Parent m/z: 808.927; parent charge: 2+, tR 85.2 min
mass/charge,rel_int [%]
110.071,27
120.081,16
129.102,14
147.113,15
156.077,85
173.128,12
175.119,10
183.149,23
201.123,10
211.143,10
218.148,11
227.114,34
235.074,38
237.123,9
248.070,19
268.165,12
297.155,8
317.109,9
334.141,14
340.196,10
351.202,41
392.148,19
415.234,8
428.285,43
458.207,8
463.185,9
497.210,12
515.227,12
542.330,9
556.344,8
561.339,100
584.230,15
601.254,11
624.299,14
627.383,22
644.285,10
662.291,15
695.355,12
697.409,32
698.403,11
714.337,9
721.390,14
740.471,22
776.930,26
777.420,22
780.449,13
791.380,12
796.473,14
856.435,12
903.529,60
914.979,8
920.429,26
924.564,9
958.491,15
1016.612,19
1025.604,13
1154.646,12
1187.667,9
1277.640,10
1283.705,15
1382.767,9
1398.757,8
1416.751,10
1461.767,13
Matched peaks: 156.077 is y1 | 227.114 is y2 | 340.196 is y3 | 697.409 is y6 | 796.473 is y7 | 924.564 is y8 | 1025.604 is y9 | 1154.646 is y10 | 1283.705 is y11 | 1382.767 is y12 | 235.074 is b2 | 334.141 is b3 | 463.185 is b4 | 920.429 is b8 | 1277.640 is b11 | 1461.767 is b13 | 856.435 is b8-CH4SO | 542.330 is internal PLFLA | 110.071 is imm(H) | 120.081 is imm(F)
Ranking:
1) SM(ox)VEETKVPLFLAH - 90%
Formula: C73H117N17O22S
Theoretical neutral mass: 1615.8280 Da
Share of listed intensity explained: 35%
Bond coverage: 10 of 13
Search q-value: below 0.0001
Neutral mass: 1615.839 Da

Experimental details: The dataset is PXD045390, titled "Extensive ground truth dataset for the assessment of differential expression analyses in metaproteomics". The proteins underwent trypsin digestion. MS2 spectra: HCD, acquired on Orbitrap Exploris 480.